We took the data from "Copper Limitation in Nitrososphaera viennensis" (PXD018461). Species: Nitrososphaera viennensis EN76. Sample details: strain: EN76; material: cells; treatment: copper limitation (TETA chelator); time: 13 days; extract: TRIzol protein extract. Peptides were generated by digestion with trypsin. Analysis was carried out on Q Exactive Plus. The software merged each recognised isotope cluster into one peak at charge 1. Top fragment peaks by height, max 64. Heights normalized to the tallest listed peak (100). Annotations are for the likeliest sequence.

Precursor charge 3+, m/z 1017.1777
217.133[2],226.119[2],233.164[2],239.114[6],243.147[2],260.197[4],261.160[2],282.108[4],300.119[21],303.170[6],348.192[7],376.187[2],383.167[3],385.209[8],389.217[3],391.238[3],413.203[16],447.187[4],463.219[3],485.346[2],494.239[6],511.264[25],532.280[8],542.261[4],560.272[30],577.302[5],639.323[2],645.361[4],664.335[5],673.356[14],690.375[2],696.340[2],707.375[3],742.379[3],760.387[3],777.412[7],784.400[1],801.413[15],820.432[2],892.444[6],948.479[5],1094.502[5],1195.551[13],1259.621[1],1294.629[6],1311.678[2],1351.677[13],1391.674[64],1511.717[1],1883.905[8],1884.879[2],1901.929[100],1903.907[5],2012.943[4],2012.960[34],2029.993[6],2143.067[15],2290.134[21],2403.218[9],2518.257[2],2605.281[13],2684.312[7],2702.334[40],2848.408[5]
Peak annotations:
226.119 → int(QP)
233.164 → int(LF-28)
243.147 → int(NK)
260.197 → y2
261.160 → int(LF)
282.108 → int(PSD-18)
300.119 → int(PSD)
348.192 → b3
376.187 → int(DLF)
383.167 → int(PGNN)
385.209 → int(PVTS)
389.217 → y7(2+)
391.238 → y3
413.203 → int(PSDL)
447.187 → int(FPSD)
463.219 → int(SDLF)
511.264 → int(PGNNK)
532.280 → b5
560.272 → y5-17
577.302 → y5
664.335 → y6
673.356 → int(PSDLFI)
696.340 → y13(2+)
742.379 → b7-18
760.387 → b7
777.412 → y7
892.444 → y8
1094.502 → y10
1195.551 → y11
1259.621 → y23(2+)
1294.629 → y12
1351.677 → y25(2+)
1391.674 → y13
1883.905 → y18-18
1901.929 → y18
2012.960 → y19-17
2029.993 → y19
2143.067 → y20
2290.134 → y21
2403.218 → y22
2518.257 → y23
2605.281 → y24
2684.312 → y25-18
2702.334 → y25
Peptide: SLFPSDLFIQPGNNKPVTSDDLSGEMIK (confidence 99%)
Mods: none | Molecular formula: C135H213N33O45S | Calculated monoisotopic mass: 3048.5114 Da | Share of listed intensity explained: 87% | Bonds covered: 18 of 27 | From protein: Beta-lactamase domain-containing protein (NVIE_007180, A0A060HP33) | Position in protein: 162-189 | Taxon: Nitrososphaera viennensis | Observed mass: 3048.511 Da | Residues the ladder does not order: S1-F3, P11-K15, S19-D20, G24-E25, I27-K28